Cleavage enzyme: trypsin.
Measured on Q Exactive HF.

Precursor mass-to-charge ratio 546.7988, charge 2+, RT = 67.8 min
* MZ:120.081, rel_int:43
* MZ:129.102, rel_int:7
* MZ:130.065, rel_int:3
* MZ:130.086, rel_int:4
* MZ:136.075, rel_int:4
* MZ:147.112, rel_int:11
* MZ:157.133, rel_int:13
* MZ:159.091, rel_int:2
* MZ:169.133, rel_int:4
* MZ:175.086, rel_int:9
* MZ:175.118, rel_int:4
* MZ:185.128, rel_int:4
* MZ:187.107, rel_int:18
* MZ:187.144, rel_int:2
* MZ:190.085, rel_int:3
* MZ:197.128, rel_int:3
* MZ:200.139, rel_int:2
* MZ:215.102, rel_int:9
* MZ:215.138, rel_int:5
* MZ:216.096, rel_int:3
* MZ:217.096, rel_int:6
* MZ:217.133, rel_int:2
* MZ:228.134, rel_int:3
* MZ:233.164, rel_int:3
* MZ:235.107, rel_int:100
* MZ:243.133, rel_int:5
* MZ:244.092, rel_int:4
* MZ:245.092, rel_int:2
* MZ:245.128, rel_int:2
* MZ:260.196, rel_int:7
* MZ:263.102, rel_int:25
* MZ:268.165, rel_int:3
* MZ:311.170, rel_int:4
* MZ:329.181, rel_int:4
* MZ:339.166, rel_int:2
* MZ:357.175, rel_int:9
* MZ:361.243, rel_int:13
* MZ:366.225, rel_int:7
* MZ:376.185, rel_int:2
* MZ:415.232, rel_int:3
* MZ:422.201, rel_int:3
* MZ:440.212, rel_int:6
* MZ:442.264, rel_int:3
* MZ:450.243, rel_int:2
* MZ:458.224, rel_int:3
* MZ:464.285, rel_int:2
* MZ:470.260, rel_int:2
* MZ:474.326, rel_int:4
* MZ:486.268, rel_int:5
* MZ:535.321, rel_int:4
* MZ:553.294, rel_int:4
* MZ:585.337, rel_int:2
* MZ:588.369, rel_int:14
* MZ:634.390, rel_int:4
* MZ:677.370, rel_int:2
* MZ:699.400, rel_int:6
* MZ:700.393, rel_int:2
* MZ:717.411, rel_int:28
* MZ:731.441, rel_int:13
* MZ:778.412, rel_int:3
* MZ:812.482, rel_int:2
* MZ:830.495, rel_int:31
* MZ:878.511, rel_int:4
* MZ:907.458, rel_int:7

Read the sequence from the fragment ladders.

With a charge of 2+, the precursor at m/z 546.7988 amounts to 1091.583 Da as a neutral molecule.

From a start of water plus a proton (19.018), the y ions read from the C-terminal end:
y1 147.112: +128.094 = K
y2 260.196: +113.084 = L/I
y3 361.243: +101.047 = T
y4 474.326: +113.083 = L/I
y5 588.369: +114.043 = N
y6 717.411: +129.042 = E
y7 830.495: +113.084 = L/I
Delta (MH+ - last y): 262.10 = a gap, perhaps D + F, or M + M

In the b series, reading runs from the N-terminus and begins at a proton (1.007):
b2 263.102: +262.095 = a gap, perhaps D + F, or M + M
b3 376.185: +113.083 = L/I

Sequence with mass gaps: [gap 262.095]LENLTLK. Any L could be I.

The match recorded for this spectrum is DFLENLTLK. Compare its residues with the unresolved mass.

DF weighs 262.095, for the gap of 262.095.
The whole peptide comes to 1091.586 Da, against 1091.583 measured.

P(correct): 99%
Annotated peaks: 120.081 = F immonium; 129.102 = y1-H2O; 130.086 = y1-NH3; 147.112 = y1; 187.144 = internal LT-CO; 197.128 = internal LT-H2O; 200.139 = internal NL-CO; 215.138 = internal LT; 216.096 = internal EN-CO; 228.134 = internal NL; 235.107 = a2; 243.133 = internal LE; 244.092 = internal EN; 245.092 = b2-H2O; 260.196 = y2; 263.102 = b2; 311.170 = internal NLT-H2O; 329.181 = internal NLT; 339.166 = internal LEN-H2O; 357.175 = internal LEN; 361.243 = y3; 376.185 = b3; 442.264 = internal NLTL; 458.224 = internal ENLT; 470.260 = internal LENL; 474.326 = y4; 588.369 = y5; 699.400 = y6-H2O; 717.411 = y6; 812.482 = y7-H2O; 830.495 = y7